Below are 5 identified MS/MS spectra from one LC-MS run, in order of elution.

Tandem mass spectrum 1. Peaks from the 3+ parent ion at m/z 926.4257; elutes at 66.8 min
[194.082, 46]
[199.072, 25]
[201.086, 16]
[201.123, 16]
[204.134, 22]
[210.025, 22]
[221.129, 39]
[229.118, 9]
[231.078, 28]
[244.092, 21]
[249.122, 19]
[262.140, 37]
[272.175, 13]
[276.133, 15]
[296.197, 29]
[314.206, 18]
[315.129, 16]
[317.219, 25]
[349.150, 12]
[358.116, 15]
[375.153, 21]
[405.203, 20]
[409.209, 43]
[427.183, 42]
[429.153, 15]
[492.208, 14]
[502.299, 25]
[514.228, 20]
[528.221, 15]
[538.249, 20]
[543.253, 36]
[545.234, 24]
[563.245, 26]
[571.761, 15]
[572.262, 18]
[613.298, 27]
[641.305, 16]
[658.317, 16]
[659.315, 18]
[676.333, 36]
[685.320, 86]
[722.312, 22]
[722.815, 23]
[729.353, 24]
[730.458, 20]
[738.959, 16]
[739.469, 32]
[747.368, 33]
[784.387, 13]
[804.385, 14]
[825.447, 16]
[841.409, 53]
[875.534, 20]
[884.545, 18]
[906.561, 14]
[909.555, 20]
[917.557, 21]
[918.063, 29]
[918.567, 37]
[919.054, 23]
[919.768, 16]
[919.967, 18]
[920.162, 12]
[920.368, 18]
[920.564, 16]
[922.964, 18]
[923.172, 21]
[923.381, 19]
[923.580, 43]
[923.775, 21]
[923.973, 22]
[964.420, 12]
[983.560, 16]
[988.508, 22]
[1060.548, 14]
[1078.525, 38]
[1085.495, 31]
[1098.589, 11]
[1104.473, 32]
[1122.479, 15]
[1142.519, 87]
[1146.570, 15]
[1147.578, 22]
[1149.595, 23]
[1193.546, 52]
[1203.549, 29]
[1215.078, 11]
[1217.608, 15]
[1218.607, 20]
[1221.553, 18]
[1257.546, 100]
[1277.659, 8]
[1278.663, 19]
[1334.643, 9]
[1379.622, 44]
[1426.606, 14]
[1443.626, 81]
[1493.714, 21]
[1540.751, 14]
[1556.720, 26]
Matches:
  TFQDALAGC[Carbamidomethyl]GTVIWN[Deamidated]GPM[Oxidation]GVFEFDK	90%
PTMs: carbamidomethylation on C9, deamidation on N15 and oxidation on M18
Molecular formula: C125H181N29O39S2
Explained intensity: 53%
Protein's organism: Synechocystis sp.
What each peak is: 1257.55 [y(11)], 1142.52 [y(10)], 685.32 [y(5)], 1443.63 [y(12)], 841.41 [y(7)], 1193.55 [y(11)-CH4SO], 1379.62 [y(12)-CH4SO], 409.21 [y(3)], 221.13 [a(2)], 1078.53 [y(10)-CH4SO], 262.14 [y(2)], 676.33 [b(6)], 543.25 [y(9)^2+], 747.37 [b(7)], 1104.47 [b(11)-H2O], 1085.50 [y(9)], 1203.55 [b(12)-H2O], 296.20 [internal TVI-H2O], 1556.72 [y(13)], 563.25 [b(5)], 545.23 [b(5)-H2O], 729.35 [b(7)-H2O], 722.82 [y(12)^2+ 13C], 722.31 [y(12)^2+], 244.09 [internal QD], 538.25 [y(4)], 249.12 [b(2)], 314.21 [internal TVI], 1221.55 [b(12)], 572.26 [y(10)^2+ 13C], 201.12 [internal TV], 658.32 [b(6)-H2O], 315.13 [internal QDA], 1122.48 [b(11)], 276.13 [internal FQ], 571.76 [y(10)^2+], 1426.61 [y(12)-NH3], 804.39 [b(8)], 492.21 [b(4)], 784.39 [y(6)], 964.42 [b(9)], 1334.64 [b(13)]

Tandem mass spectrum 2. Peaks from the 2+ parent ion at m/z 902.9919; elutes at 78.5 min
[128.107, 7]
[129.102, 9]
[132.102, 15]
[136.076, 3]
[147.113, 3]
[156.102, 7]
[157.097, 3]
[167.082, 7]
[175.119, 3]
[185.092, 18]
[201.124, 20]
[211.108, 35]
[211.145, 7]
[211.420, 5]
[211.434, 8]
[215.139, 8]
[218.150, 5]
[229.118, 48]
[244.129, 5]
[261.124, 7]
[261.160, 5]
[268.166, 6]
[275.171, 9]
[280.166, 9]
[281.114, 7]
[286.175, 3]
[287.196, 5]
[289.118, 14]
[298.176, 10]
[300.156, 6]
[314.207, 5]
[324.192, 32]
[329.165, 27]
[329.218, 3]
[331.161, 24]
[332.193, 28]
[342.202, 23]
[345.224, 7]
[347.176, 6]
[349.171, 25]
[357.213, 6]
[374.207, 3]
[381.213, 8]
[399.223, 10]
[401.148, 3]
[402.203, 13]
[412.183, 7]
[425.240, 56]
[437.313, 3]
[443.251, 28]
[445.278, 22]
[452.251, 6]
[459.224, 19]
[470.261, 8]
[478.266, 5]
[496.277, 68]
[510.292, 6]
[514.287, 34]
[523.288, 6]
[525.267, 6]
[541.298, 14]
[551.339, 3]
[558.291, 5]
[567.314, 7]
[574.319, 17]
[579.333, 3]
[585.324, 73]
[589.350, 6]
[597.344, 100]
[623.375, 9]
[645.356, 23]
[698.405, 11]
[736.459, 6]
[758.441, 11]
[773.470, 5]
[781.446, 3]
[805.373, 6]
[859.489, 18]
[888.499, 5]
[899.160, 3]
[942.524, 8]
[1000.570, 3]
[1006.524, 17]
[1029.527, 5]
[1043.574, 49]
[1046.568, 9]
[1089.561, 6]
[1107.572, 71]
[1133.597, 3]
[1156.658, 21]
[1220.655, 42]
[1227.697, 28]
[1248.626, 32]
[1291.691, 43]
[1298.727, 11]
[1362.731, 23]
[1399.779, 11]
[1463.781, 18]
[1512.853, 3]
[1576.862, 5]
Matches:
  [Delta:H(2)C(2)]-TTLTAAITM[Oxidation]TLAELGGAK	90%
PTMs: an acetaldehyde adduct on the N-terminus and oxidation on M9
Explained intensity: 64%
Protein's organism: Synechocystis sp.
What each peak is: 585.32 [b(6)], 1107.57 [y(11)], 496.28 [b(5)-H2O], 425.24 [b(4)-H2O], 1043.57 [y(11)-CH4SO], 229.12 [b(2)], 1291.69 [y(13)], 1220.66 [y(12)], 211.11 [b(2)-H2O], 514.29 [b(5)], 324.19 [b(3)-H2O], 443.25 [b(4)], 1227.70 [y(13)-CH4SO], 332.19 [y(4)], 1362.73 [y(14)], 342.20 [b(3)], 645.36 [y(7)], 445.28 [y(5)], 1156.66 [y(12)-CH4SO], 201.12 [a(2)], 859.49 [y(9)], 1463.78 [y(15)], 1006.52 [y(10)], 574.32 [y(6)], 758.44 [y(8)], 1298.73 [y(14)-CH4SO], 698.41 [b(7)], 1399.78 [y(15)-CH4SO], 275.17 [y(3)], 129.10 [y(1)-H2O], 942.52 [y(10)-CH4SO], 215.14 [internal TL], 567.31 [b(6)-H2O], 357.21 [internal LTAA], 300.16 [internal ELG], 1089.56 [y(11)-H2O], 268.17 [internal LTA-H2O], 244.13 [internal TAA], 1576.86 [y(16)], 218.15 [y(2)], 1029.53 [b(10)-H2O], 314.21 [a(3)], 147.11 [y(1)], 286.18 [internal LTA], 781.45 [b(8)-H2O]

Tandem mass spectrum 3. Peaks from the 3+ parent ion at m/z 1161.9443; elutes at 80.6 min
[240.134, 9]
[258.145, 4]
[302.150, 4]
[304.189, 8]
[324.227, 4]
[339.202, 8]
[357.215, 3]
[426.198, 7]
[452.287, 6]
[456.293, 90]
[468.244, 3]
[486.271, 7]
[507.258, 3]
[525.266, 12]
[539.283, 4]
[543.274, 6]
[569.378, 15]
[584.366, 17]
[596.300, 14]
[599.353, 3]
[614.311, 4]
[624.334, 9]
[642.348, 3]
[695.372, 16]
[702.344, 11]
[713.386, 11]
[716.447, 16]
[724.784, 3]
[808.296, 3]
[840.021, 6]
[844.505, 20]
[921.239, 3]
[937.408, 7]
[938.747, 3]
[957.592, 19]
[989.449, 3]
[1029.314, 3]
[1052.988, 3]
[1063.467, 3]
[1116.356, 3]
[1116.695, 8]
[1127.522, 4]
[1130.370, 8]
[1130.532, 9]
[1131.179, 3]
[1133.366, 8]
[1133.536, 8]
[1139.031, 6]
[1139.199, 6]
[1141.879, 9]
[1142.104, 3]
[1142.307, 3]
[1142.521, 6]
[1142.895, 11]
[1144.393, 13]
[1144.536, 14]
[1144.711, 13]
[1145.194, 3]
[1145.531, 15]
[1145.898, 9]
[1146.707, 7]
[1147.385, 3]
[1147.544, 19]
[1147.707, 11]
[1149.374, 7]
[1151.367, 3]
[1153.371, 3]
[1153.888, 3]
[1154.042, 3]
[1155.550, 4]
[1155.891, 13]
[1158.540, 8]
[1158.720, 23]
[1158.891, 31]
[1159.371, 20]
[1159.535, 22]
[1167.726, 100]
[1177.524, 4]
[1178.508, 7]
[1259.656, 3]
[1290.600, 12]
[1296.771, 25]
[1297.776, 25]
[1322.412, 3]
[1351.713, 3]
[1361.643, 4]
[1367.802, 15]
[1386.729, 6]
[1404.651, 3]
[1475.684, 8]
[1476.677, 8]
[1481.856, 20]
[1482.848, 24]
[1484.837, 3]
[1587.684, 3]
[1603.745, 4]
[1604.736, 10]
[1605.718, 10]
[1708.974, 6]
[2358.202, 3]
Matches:
  GVTVN[Deamidated]AVAPGFIATDMTENLNAEPILQFIPLAR	90%
PTMs: deamidation on N5
Molecular formula: C157H251N39O48S
Explained intensity: 48%
Protein's organism: Synechocystis sp.
What each peak is: 1167.73 [y(10)], 456.29 [y(4)], 1297.78 [y(11) 13C], 1296.77 [y(11)], 1482.85 [y(13) 13C], 844.51 [y(7)], 1481.86 [y(13)], 957.59 [y(8)], 584.37 [y(10)^2+], 716.45 [y(6)], 695.37 [b(8)-H2O], 569.38 [y(5)], 1367.80 [y(12)], 525.27 [b(6)-H2O], 713.39 [b(8)], 624.33 [b(7)-H2O], 240.13 [b(3)-H2O], 339.20 [b(4)-H2O], 486.27 [internal QFIP], 543.27 [b(6)], 452.29 [internal PILQ], 1708.97 [y(15)], 258.15 [b(3)], 302.15 [internal PGF], 324.23 [internal PIL], 642.35 [b(7)], 599.35 [internal PILQF], 357.22 [b(4)]

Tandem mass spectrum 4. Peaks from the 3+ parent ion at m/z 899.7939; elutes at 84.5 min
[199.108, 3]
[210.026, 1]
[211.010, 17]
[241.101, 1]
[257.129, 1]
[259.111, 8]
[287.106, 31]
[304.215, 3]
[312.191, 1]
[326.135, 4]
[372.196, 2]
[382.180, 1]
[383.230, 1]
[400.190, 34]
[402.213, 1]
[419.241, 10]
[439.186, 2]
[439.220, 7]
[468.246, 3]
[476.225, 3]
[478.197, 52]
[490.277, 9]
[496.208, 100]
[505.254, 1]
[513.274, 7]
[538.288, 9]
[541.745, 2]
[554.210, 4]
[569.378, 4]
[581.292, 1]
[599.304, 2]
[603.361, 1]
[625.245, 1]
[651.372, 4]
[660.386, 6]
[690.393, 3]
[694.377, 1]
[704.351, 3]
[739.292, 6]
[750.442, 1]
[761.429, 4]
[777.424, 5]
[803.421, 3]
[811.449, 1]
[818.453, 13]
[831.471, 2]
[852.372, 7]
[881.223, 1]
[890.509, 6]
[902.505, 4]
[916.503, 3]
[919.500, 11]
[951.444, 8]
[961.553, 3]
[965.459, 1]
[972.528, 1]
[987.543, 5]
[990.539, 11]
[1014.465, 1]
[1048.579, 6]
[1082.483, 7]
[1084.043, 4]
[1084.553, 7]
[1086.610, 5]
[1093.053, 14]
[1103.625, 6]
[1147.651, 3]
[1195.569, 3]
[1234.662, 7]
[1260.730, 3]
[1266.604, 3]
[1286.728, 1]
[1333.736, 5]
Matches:
  [Delta:H(2)C(2)]-EMLLPPDEDANIVMLATGTGIAPFR	90%
PTMs: an acetaldehyde adduct on the N-terminus
Explained intensity: 40%
Protein's organism: Synechocystis sp.
What each peak is: 400.19 [b(3)], 287.11 [b(2)], 1093.05 [y(21)^2+], 818.45 [y(8)], 990.54 [y(10)], 919.50 [y(9)], 419.24 [y(3)], 490.28 [y(4)], 951.44 [b(8)], 259.11 [a(2)], 1234.66 [y(12)], 1084.55 [y(21)-H2O^2+ 13C], 513.27 [b(4)], 1103.63 [y(11)], 660.39 [y(6)], 1333.74 [y(13)], 761.43 [y(7)], 1084.04 [y(21)-H2O^2+], 554.21 [internal PPDED], 439.19 [internal PPDE], 372.20 [a(3)], 402.21 [y(3)-NH3], 972.53 [y(10)-H2O], 625.25 [internal PPDEDA], 382.18 [b(3)-H2O], 603.36 [y(5)]

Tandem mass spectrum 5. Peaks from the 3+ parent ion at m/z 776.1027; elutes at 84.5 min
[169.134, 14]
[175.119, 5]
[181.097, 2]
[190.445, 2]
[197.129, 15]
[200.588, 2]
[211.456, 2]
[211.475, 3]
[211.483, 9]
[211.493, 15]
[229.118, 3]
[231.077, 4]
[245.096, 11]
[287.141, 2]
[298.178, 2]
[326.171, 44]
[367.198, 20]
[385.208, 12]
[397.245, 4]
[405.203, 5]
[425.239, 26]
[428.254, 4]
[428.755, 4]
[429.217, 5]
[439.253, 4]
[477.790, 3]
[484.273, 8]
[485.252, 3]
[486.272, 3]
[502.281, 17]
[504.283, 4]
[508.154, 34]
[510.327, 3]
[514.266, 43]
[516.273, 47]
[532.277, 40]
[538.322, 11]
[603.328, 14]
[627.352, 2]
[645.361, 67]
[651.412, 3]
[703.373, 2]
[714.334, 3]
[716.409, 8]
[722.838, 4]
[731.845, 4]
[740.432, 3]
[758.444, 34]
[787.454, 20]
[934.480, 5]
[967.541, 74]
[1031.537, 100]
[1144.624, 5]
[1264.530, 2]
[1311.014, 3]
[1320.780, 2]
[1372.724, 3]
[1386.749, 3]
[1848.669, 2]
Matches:
  [Delta:H(2)C(2)]-LGSTFLLPVEVIPM[Oxidation]ALTPVMR	90%
PTMs: an acetaldehyde adduct on the N-terminus and oxidation on M14
Explained intensity: 84%
Protein's organism: Synechocystis sp.
What each peak is: 1031.54 [y(9)], 967.54 [y(9)-CH4SO], 645.36 [b(6)], 516.27 [y(9)^2+], 326.17 [internal PVE], 514.27 [b(5)-H2O], 532.28 [b(5)], 758.44 [b(7)], 425.24 [internal PVEV], 367.20 [b(4)-H2O], 787.45 [y(7)], 502.28 [y(4)], 197.13 [b(2)], 603.33 [y(5)], 169.13 [a(2)], 385.21 [b(4)], 245.10 [internal PM[Oxidation]], 538.32 [internal PVEVI], 716.41 [y(6)], 484.27 [y(4)-H2O], 175.12 [y(1)], 934.48 [y(8)], 1144.62 [y(10)], 429.22 [internal IPM[Oxidation]A], 504.28 [a(5)], 439.25 [internal LPVE], 229.12 [internal VE], 740.43 [b(7)-H2O], 1372.72 [y(12)], 485.25 [y(4)-NH3], 627.35 [b(6)-H2O], 298.18 [internal TPV]

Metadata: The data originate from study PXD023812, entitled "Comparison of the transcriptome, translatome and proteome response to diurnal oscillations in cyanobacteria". The origin of the sample is Synechocystis sp. PCC 6803 substr. GT-I. The sample: strain: PCC 6803 substrain GT-I; material: cells; medium: BG-11; setting: turbidostat photobioreactor, artificial day-night light regime, 7% CO2. The peptides come from proteins digested with trypsin. Tandem mass spectra were obtained on Q Exactive HF by means of HCD fragmentation.